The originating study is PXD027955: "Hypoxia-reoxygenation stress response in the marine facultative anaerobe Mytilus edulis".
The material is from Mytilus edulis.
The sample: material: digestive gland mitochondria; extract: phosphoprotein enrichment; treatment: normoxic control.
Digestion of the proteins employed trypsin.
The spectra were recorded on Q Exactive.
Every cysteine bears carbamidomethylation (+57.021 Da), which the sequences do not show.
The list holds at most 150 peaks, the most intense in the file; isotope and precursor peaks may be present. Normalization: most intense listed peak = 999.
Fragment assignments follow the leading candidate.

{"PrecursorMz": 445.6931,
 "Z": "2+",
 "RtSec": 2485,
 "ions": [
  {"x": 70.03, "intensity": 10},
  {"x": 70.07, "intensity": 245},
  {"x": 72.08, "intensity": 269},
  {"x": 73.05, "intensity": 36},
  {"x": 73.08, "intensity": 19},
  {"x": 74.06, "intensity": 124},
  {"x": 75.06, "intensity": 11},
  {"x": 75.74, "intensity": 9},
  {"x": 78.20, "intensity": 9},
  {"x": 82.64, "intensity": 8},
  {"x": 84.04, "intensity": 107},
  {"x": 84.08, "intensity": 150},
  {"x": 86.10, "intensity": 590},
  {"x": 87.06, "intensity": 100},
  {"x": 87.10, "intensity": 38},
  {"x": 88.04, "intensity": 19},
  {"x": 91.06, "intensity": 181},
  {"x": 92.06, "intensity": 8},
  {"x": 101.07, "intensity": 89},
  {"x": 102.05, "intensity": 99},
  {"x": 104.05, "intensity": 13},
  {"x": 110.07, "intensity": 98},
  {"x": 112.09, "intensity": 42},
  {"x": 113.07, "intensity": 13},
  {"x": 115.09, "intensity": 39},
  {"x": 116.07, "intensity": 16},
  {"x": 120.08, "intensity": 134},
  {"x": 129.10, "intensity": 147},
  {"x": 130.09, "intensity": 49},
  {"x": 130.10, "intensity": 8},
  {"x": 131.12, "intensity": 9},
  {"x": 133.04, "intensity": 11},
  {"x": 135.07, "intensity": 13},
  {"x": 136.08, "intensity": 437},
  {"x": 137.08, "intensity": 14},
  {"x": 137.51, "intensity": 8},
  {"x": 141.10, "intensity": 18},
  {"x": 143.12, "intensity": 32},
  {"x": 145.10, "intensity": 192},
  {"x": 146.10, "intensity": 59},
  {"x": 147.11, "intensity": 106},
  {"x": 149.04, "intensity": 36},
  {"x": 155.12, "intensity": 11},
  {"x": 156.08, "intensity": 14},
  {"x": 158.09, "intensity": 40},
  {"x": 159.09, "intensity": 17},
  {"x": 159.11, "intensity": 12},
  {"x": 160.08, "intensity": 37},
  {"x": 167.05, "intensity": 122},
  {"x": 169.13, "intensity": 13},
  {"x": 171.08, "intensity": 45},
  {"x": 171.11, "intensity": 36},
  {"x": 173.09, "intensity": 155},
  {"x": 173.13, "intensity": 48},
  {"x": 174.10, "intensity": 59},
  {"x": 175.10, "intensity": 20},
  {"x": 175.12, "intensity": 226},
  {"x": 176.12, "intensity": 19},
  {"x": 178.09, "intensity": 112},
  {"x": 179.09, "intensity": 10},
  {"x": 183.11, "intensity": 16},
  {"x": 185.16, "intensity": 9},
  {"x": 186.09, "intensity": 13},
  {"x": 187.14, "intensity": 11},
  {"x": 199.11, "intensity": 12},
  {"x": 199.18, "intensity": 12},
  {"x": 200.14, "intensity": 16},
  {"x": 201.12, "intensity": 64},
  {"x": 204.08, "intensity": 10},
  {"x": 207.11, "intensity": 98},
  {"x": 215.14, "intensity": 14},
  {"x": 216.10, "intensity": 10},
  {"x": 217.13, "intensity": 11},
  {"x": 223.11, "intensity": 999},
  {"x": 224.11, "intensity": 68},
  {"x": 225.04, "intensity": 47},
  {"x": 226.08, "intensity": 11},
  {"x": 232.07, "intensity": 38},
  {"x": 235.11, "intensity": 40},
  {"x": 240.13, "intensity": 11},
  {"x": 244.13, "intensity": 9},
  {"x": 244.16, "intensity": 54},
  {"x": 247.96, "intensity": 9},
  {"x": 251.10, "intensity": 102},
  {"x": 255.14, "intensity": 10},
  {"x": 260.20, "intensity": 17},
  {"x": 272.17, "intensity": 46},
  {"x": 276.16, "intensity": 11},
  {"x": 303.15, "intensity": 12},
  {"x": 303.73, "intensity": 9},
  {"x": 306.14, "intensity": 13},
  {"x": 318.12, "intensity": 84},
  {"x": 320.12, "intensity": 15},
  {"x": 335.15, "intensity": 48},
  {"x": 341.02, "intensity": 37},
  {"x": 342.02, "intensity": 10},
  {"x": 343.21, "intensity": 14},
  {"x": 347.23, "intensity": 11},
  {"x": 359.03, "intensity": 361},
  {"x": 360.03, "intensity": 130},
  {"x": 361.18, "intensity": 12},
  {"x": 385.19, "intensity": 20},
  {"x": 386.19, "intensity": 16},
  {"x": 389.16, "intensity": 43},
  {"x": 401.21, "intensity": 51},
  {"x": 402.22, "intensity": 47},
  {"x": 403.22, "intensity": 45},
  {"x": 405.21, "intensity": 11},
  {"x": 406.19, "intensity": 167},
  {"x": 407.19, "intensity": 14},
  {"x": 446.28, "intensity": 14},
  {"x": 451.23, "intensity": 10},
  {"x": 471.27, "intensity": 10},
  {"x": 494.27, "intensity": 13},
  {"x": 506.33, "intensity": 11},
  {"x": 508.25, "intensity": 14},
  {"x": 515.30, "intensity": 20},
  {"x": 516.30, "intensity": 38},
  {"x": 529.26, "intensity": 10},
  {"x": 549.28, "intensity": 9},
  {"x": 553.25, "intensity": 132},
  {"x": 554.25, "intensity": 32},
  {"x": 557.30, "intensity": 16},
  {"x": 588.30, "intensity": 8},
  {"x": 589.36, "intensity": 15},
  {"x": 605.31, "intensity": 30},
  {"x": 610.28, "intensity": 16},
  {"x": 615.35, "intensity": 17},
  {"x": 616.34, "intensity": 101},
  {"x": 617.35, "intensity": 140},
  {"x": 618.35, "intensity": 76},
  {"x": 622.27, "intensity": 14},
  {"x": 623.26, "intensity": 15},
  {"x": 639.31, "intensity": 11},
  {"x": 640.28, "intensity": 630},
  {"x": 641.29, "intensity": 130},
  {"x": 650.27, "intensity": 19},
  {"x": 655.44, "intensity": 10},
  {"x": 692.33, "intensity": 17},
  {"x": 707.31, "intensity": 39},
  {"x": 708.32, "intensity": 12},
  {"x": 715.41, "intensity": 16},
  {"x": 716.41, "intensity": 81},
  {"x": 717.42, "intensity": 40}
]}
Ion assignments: 223.11 [a2] | 640.28 [y5] | 136.08 [Y immonium] | 175.12 [y1] | 406.19 [y3] | 120.08 [F immonium] | 553.25 [y4] | 641.29 [y5 13C] | 251.10 [b2] | 318.12 [y2-NH3] | 224.11 [a2 13C] | 335.15 [y2] | 389.16 [y3-NH3] | 112.09 [R-NH3 immonium] | 158.09 [y1-NH3] | 554.25 [y4 13C] | 176.12 [y1 13C] | 623.26 [y5-NH3] | 320.12 [b3-H2O] | 622.27 [y5-H2O] | 407.19 [y3 13C] | 137.08 [Y immonium 13C] | 306.14 [SFA internal] | 133.04 [C(cam) immonium]
Peptide call: SYSFACR 99%
Mods: only the fixed ones | Formula: C38H55N11O12S | Theoretical neutral mass: 889.3752 Da | Precursor mass error: -4.0 ppm | Explained intensity: 37% | Bond coverage: 5 of 6 | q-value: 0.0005 | Measured neutral mass: 889.372 Da | Residues the ladder does not order: S1-Y2